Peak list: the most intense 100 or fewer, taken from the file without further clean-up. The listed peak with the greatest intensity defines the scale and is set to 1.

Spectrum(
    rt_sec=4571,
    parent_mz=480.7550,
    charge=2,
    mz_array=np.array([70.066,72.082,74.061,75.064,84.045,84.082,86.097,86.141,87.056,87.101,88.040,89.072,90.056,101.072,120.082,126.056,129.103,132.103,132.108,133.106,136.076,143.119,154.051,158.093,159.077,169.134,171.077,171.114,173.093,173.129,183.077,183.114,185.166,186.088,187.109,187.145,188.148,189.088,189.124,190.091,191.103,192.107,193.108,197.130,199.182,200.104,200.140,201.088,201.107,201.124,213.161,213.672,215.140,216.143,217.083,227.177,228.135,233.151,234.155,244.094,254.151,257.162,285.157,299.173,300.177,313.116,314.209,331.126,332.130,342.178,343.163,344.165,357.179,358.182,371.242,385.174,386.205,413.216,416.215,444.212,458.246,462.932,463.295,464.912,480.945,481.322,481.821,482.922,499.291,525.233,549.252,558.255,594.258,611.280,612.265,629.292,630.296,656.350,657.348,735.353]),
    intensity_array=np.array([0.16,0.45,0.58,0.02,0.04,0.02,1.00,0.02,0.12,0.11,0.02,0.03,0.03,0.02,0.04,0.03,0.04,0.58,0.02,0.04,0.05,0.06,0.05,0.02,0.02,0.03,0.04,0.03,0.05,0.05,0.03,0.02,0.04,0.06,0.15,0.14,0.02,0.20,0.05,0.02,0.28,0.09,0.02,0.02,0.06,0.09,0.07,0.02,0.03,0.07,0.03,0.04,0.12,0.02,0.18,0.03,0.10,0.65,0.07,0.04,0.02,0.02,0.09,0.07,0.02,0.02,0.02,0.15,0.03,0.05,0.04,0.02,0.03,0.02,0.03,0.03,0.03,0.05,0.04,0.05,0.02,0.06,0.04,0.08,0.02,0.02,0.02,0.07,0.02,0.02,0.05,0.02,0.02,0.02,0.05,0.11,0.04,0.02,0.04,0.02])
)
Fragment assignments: 132.103: y1 | 233.151: y2 | 217.083: b2 | 331.126: b3 | 444.212: b4 | 558.255: b5 | 629.292: b6 | 215.140: y2-H2O | 314.209: y3-H2O | 499.291: y5-H2O | 313.116: b3-H2O | 611.280: b6-H2O | 612.265: b6-NH3 | 189.088: a2 | 416.215: a4 | 143.119: internal AV-CO | 158.093: internal NA-CO | 171.114: internal AV | 173.129: internal VT-CO | 183.114: internal VT-H2O | 186.088: internal NA | 200.140: internal NI-CO | 201.124: internal VT | 228.135: internal NI | 244.094: internal EN | 285.157: internal NAV | 299.173: internal INA | 342.178: internal NIN | 357.179: internal ENI | 386.205: internal NAVT | 413.216: internal NINA | 72.082: Imm-V | 74.061: Imm-T | 84.045: Imm-E-H2O | 86.097: Imm-L/I | 87.056: Imm-N | 75.064: Imm-T iso1 | 87.101: Imm-L/I iso1 | 133.106: y1 iso1 | 190.091: a2 iso1 | 216.143: y2-H2O iso1 | 234.155: y2 iso1 | 300.177: internal INA iso1 | 332.130: b3 iso1 | 630.296: b6 iso1
Leading candidate: SENINAVTL - very high
Calculated mass: 959.4924 Da; Intensity explained: 69%; Protein match: Golgin subfamily A member 4 (GOLGA4, Q13439); Species: Homo sapiens

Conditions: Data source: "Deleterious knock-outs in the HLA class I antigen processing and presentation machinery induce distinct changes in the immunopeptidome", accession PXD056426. Sample from Homo sapiens. Sample details: strain: HAP1; material: cultured cells; extract: HLA class I immunopeptides (W6/32 immunoprecipitation). Protease digestion: not performed. Instrument: Q Exactive HF; fragmentation: HCD.